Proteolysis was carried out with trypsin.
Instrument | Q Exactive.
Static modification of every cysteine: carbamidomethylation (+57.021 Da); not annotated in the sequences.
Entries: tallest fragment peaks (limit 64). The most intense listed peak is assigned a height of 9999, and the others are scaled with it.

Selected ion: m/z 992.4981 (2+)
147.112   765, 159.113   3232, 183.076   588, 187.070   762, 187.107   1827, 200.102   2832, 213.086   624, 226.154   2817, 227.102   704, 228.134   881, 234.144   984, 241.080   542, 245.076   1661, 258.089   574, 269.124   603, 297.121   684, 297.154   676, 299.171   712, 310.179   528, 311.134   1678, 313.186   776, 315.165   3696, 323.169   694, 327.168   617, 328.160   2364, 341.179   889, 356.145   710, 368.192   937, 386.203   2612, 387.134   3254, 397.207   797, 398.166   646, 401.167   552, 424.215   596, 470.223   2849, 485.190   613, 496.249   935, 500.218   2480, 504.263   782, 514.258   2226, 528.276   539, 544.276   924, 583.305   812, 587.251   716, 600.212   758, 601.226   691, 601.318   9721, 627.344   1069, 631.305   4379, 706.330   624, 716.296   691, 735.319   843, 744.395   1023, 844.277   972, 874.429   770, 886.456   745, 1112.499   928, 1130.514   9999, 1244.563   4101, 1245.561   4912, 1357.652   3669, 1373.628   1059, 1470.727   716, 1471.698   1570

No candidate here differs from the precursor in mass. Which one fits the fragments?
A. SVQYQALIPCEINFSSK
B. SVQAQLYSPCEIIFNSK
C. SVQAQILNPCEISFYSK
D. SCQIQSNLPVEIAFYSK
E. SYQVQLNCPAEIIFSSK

Candidate C, SVQAQILNPCEISFYSK. b and y ion matches: 4 for A, 9 for B, 15 for C, 4 for D and 2 for E.

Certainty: very strong
Fragment assignments: {"y1+": 147.112, "a2+": 159.113, "b2+": 187.107, "internal QA": 200.102, "internal VQ": 228.134, "y2+": 234.144, "internal PC": 258.089, "b3-H2O+": 297.154, "internal VQA": 299.171, "internal AQI": 313.186, "b3+": 315.165, "internal QAQ": 328.160, "b4-H2O+": 368.192, "b4+": 386.203, "internal PCE": 387.134, "y3+": 397.207, "b5-H2O+": 496.249, "internal PCEI": 500.218, "b5+": 514.258, "y4+": 544.276, "internal PCEIS": 587.251, "b6+": 627.344, "y5+": 631.305, "y6+": 744.395, "y9-H2O+": 1112.499, "y9+": 1130.514, "y10+": 1244.563, "y10+ M+1": 1245.561, "y11+": 1357.652, "y12+": 1470.727}